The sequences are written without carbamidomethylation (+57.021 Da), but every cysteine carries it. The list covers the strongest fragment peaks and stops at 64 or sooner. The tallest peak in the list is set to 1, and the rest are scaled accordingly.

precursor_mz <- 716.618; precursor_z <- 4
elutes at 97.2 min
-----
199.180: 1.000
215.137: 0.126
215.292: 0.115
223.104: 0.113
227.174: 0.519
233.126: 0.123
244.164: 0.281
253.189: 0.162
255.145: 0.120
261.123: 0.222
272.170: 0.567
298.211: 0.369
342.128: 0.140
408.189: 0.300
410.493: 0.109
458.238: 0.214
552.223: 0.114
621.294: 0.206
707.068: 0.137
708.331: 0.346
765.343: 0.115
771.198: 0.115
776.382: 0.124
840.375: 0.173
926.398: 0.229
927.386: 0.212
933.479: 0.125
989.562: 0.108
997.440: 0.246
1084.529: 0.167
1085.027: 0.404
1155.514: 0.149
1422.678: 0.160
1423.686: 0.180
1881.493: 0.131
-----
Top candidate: LIAVGQNPDEIYKGLVDEFTKCEPK
Posterior probability: 0.60
Neutral mass: 2862.443 Da
Assignments: a2 (199.180); b2 (227.174); y2 (244.164); b3 (298.211); int PDE (342.128); y18^2 (1084.529); y18^2 M+1 (1085.027); y12 (1422.678); y12 M+1 (1423.686)
Another precursor seems to contribute: LAIPYFVTGSVASMSYGEPR, 3+, precursor 715.69. Ions: y2 (272.170); y5 (621.294); y6 (708.331); y8 (926.398); y9 (997.440)

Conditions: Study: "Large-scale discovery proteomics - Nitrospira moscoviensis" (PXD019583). The biological source of the sample is Nitrospira moscoviensis. The sample: run type: fraction series; strain: M-1; genome: NZ_CP011801.1; material: cells; medium: NOB mineral salts medium with nitrite; setting: membrane bioreactor, steady state; extract: soluble protein fraction, high pH reversed-phase fractionated; fraction: high pH fraction 7. Enzyme: trypsin. Data acquired on Q Exactive.